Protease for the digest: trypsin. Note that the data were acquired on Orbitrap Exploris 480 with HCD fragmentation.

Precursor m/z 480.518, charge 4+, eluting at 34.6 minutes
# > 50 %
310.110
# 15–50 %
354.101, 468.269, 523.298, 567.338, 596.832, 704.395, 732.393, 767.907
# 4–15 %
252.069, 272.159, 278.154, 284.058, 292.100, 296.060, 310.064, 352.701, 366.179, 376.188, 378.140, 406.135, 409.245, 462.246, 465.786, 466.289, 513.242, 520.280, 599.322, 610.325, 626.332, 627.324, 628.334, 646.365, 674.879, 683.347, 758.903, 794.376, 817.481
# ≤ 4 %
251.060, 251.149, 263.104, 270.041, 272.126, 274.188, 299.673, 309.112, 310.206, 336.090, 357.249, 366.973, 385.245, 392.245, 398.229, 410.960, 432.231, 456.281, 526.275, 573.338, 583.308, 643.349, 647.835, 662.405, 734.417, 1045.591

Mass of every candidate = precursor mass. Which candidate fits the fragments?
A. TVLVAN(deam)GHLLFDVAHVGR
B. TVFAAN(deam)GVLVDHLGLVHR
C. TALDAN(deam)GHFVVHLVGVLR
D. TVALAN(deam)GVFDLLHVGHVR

Option: D; peptide: TVALAN(deam)GVFDLLHVGHVR.

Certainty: firm
Assignments:
251.149 internal LH
263.104 internal FD
272.126 internal N(deam)GV
272.159 b3
274.188 y2
352.701 y6 2+
357.249 a4
376.188 internal FDL
385.245 b4
398.229 y10 3+
409.245 y7 2+
456.281 b5
465.786 y8 2+
466.289 y8 2+ 13C
468.269 y4
523.298 y9 2+
567.338 y5
596.832 y10 2+
610.325 b7-H2O
628.334 b7
646.365 y11 2+
674.879 y12 2+
704.395 y6
732.393 y13 2+
758.903 y14-H2O 2+
767.907 y14 2+
817.481 y7
1045.591 y9